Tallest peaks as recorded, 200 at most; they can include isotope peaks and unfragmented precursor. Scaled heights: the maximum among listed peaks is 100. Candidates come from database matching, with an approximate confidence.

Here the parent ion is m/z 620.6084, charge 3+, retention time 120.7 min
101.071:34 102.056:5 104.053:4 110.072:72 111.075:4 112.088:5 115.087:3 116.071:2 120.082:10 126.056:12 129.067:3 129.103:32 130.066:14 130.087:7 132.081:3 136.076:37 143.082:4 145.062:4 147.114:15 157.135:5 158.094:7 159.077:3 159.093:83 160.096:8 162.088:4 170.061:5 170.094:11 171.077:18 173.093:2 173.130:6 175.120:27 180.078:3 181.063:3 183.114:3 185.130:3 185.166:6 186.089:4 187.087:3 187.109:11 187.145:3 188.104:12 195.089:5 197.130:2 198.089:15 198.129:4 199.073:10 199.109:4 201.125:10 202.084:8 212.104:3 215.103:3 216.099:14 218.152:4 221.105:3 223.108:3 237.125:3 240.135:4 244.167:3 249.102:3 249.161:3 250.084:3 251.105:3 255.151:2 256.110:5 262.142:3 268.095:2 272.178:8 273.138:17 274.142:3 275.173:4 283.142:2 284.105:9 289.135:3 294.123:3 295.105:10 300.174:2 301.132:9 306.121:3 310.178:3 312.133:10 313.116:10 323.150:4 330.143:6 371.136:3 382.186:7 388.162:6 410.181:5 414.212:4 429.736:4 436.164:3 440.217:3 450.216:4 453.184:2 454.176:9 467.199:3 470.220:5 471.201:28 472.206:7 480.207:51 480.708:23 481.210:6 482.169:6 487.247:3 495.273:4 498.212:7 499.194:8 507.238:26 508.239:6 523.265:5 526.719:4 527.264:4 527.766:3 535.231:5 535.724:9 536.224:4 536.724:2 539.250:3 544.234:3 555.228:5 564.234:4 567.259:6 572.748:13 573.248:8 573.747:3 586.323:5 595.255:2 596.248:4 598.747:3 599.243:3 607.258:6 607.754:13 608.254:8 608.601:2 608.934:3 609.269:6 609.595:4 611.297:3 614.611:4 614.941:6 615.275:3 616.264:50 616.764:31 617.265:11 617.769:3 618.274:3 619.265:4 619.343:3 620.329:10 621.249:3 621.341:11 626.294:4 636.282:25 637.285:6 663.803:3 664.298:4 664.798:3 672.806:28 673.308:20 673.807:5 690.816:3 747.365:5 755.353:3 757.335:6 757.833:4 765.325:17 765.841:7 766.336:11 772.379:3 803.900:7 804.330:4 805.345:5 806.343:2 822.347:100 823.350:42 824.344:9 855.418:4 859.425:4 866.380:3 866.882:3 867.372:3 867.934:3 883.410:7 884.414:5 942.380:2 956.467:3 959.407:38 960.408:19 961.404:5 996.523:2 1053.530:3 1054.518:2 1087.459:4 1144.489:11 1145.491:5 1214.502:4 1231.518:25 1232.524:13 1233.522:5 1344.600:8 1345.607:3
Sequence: QSNWLSGQHGEEGGSMR (very high)
Modifications: none | Explained intensity: 69% | Cleavages seen: 14 of 16 | Precursor neutral mass: 1858.803 Da
Ion assignments: 822.35 = y_8, 159.09 = immonium W, 110.07 = immonium H, 480.21 = y_9(2+), 616.26 = y_12(2+), 823.35 = y_8 iso1, 959.41 = y_9, 101.07 = a_1, 616.76 = y_12(2+) iso1, 672.81 = y_13(2+), 471.20 = y_9-18(2+), 175.12 = y_1, 507.24 = y_5, 1231.52 = y_12, 636.28 = y_6, 480.71 = y_9(2+) iso1, 673.31 = y_13(2+) iso1, 960.41 = y_9 iso1, 273.14 = int(NW-28), 765.33 = y_7, 198.09 = b_2-18, 216.10 = b_2, 572.75 = y_11(2+), 1232.52 = y_12 iso1, 607.75 = y_12-17(2+), 188.10 = a_2, 617.27 = y_12(2+) iso2, 1144.49 = y_11, 313.12 = b_3-17, 312.13 = b_3-18, 201.13 = int(LS), 199.07 = b_2-17, 535.72 = y_10-17(2+), 301.13 = int(NW), 160.10 = immonium W iso1, 1344.60 = y_13, 608.25 = y_12-17(2+) iso1, 272.18 = int(WL-28), 202.08 = int(SN), 573.25 = y_11(2+) iso1, 499.19 = b_4-17, 883.41 = b_8-18, 158.09 = y_1-17, 765.84 = y_14(2+), 498.21 = b_4-18, 481.21 = y_9(2+) iso2, 173.13 = int(LS-28), 757.34 = y_14-17(2+), 607.26 = y_12-18(2+), 330.14 = b_3, 637.29 = y_6 iso1, 614.94 = prec-17(3+), 388.16 = int(SNW), 508.24 = y_5 iso1, 673.81 = y_13(2+) iso2, 410.18 = int(SGQH), 1145.49 = y_11 iso1, 102.06 = immonium E, 884.41 = b_8-18 iso1, 195.09 = int(HG), 535.23 = y_10-18(2+), 961.40 = y_9 iso2, 1233.52 = y_12 iso2, 112.09 = immonium R-17, 564.23 = y_11-17(2+), 614.61 = prec-18(3+), 804.33 = y_8-18, 186.09 = int(GQ), 536.22 = y_10-17(2+) iso1, 104.05 = immonium M, 664.30 = y_13-17(2+), 111.08 = immonium H iso1, 450.22 = y_4, 1087.46 = y_10, 757.83 = y_14-17(2+) iso1, 1214.50 = y_12-17, 145.06 = int(SG), 323.15 = int(GQH), 611.30 = b_5-18, 663.80 = y_13-18(2+), 1345.61 = y_13 iso1, 615.28 = prec-17(3+) iso1, 866.38 = y_16(2+), 866.88 = y_16(2+) iso1, 664.80 = y_13-17(2+) iso1, 617.77 = y_12(2+) iso3, 755.35 = b_7-18, 183.11 = int(LS-18), 539.25 = b_10-18(2+), 289.14 = y_2-17, 544.23 = y_10(2+), 573.75 = y_11(2+) iso2, 274.14 = int(NW-28) iso1, 300.17 = int(WL), 536.72 = y_10-17(2+) iso2, 942.38 = y_9-17

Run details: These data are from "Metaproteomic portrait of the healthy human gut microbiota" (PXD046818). Conditions of this sample: organism: human gut metagenome; material: feces; clinical group: healthy. The proteins had been digested by trypsin. Spectra from orbitrap, fragmentation method HCD.